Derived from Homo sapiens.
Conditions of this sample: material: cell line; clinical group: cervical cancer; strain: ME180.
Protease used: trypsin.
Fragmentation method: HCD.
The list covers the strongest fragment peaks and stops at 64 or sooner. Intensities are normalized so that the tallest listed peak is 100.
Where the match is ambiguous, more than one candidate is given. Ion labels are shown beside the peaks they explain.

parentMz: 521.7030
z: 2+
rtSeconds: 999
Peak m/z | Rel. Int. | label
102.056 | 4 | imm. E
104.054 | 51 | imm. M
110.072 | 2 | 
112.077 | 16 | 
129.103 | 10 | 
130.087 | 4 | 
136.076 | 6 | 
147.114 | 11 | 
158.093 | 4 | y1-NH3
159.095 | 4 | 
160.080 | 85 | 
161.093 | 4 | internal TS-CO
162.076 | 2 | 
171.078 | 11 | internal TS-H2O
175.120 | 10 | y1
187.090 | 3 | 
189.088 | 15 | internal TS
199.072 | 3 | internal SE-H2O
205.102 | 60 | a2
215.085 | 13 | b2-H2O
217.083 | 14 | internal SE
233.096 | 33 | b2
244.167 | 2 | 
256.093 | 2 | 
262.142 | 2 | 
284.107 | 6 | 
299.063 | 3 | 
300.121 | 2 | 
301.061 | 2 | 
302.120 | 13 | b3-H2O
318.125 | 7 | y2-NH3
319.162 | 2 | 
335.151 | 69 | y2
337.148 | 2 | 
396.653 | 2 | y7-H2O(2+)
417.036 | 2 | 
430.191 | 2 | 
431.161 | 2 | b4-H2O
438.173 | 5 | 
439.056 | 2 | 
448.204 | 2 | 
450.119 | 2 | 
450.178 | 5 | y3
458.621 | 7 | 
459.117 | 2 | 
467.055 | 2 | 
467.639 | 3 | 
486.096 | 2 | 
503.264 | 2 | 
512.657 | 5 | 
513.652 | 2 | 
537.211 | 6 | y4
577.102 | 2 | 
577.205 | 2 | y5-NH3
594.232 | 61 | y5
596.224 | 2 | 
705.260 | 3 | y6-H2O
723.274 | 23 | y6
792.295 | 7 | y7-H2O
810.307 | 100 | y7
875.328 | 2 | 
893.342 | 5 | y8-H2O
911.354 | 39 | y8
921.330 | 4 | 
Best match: MTSEGSDC(cam)R - 99%
Mods: carbamidomethylation on C8
Chemical formula: C37H63N13O18S2
Monoisotopic mass: 1041.3855 Da
Mass error: +5.7 ppm
Explained intensity: 73%
Cleavages seen: 8 of 8
Protein: Olfactomedin-like protein 2A (OLFML2A, Q68BL7)
Location: 40-48
Taxon: Homo sapiens
Observed mass: 1041.391 Da
Stretches of unproven order: none